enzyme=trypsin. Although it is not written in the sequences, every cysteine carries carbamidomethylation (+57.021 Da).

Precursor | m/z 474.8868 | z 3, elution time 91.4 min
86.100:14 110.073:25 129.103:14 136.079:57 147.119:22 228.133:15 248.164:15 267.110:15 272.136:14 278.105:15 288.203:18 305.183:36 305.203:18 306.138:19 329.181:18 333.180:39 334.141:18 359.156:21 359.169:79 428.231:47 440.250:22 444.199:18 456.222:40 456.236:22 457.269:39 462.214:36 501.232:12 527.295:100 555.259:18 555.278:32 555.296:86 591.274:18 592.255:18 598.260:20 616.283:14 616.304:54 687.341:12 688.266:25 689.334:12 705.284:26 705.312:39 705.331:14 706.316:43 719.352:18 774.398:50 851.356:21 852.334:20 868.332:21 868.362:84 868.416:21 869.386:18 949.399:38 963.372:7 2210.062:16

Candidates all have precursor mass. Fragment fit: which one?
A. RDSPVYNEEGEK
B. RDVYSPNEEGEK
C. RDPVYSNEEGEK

Final answer: A, RDSPVYNEEGEK.

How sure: very strong, 99%
Assigned peaks:
- y3, 333.18
- y4, 462.21
- y6, 705.31
- y7, 868.36
- b2, 272.14
- b3, 359.17
- b4, 456.22
- b5, 555.30
- y1-H2O, 129.10
- y6-NH3, 688.27
- y7-NH3, 851.36
- a5, 527.30